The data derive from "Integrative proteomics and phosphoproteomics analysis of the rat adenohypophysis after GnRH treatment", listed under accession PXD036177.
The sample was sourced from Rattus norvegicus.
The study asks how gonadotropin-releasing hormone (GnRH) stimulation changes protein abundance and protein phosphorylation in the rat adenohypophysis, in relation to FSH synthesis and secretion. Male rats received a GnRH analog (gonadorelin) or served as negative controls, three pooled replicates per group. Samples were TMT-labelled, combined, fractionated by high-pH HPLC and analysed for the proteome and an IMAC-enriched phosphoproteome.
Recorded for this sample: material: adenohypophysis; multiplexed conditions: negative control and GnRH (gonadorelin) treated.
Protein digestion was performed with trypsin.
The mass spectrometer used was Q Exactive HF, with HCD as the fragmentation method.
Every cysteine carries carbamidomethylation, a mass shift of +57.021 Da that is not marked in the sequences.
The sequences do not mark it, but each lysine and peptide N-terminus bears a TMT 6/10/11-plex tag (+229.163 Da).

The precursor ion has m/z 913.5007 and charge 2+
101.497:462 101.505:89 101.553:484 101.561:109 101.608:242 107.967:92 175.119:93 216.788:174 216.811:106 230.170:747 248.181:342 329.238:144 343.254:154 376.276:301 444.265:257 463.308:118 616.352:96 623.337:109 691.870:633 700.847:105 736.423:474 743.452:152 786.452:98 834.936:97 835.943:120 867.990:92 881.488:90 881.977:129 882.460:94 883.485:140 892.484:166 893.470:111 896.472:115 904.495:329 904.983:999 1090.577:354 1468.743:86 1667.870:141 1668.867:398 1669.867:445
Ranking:
#1 VDVFREDLCSK | almost certain, 99%
Molecular formula: C74[13C]8H134N18[15N]2O24S
Share of listed intensity explained: 47%
Cleavages seen: 6 of 10
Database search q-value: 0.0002
Protein: Proteasome activator complex subunit 1 (Psme1, Q63797)
Position in protein: 14-24
Organism: Rattus norvegicus
Measured neutral mass: 1824.987 Da
Order taken from the database: V3-D7
Ions assigned: 376.276 y1 +K; 463.308 y2 +S; 623.337 y3 +C; 736.423 y4 +L; 691.870 y9²⁺; 329.238 b1 +V; 444.265 b2 +D; 1090.577 b7; 904.495 p-H2O²⁺; 904.983 p-NH3²⁺; 230.170 cleaved tag